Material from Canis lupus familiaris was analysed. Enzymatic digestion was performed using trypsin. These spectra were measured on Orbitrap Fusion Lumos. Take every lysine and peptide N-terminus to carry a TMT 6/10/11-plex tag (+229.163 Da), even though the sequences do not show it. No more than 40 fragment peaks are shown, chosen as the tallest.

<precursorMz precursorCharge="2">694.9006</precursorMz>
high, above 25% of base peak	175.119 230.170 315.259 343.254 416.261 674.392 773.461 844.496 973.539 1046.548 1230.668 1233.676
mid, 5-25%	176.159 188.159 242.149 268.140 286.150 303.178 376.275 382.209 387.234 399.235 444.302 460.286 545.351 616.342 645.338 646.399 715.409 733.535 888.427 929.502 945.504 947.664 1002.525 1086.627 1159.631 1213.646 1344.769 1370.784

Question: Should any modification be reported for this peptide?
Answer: None to report.

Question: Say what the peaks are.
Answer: 175.12 = y1 +R, 303.18 = y2 +Q, 416.26 = y3 +L, 616.34 = y5 +AE, 715.41 = y6 +V, 945.50 = y8 +TE, 1046.55 = y9 +T, 343.25 = b1 +L, 444.30 = b2 +T, 545.35 = b3 +T, 674.39 = b4 +E, 773.46 = b5 +V, 844.50 = b6 +A, 973.54 = b7 +E, 1086.63 = b8 +L, 286.15 = y2-NH3, 399.24 = y3-NH3, 315.26 = a1, 646.40 = a4, 242.15 = LQ internal, 230.17 = intact tag

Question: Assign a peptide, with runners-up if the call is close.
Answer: LTTEVAELQR (0.99)

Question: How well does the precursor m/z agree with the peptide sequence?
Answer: The error is -0.5 ppm, given a calculated m/z of 694.9010.

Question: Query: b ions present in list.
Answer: b1, b2, b3, b4, b5, b6, b7 and b8.

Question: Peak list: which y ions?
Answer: y1, y2, y3, y5, y6, y8 and y9.